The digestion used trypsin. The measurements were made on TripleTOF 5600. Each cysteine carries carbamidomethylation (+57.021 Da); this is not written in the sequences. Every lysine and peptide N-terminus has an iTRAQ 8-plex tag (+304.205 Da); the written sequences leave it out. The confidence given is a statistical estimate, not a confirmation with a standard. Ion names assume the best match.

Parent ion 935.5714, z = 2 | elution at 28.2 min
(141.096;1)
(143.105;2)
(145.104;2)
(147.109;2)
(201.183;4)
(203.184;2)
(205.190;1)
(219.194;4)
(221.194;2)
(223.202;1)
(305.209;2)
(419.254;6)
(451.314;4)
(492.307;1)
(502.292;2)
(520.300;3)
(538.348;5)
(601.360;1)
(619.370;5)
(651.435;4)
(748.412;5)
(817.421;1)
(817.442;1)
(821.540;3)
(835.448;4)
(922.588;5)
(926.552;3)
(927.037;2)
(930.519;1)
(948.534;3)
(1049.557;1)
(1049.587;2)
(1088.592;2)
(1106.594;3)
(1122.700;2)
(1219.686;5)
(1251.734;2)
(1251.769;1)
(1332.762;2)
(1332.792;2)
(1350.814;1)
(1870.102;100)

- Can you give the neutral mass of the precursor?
  From (m/z − 1.00728) × 2 we get 1869.128 Da.

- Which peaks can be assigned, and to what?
  419.254  b1
451.314  y1
492.307  a2
502.292  b2-18
520.300  b2
538.348  y2
601.360  b3-18
619.370  b3
651.435  y3
748.412  b4
817.442  b5-18
821.540  y5
835.448  b5
922.588  y6
926.552  prec-18(2+)
927.037  prec-17(2+)
930.519  b6-18
948.534  b6
1049.587  b7
1088.592  b8-18
1106.594  b8
1122.700  y8
1219.686  b9
1251.734  y9
1332.762  b10
1332.792  y10-18
1350.814  y10
1870.102  prec

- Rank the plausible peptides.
  NTVESITGIISK [almost certain]

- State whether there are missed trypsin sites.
  Missed cleavages: none.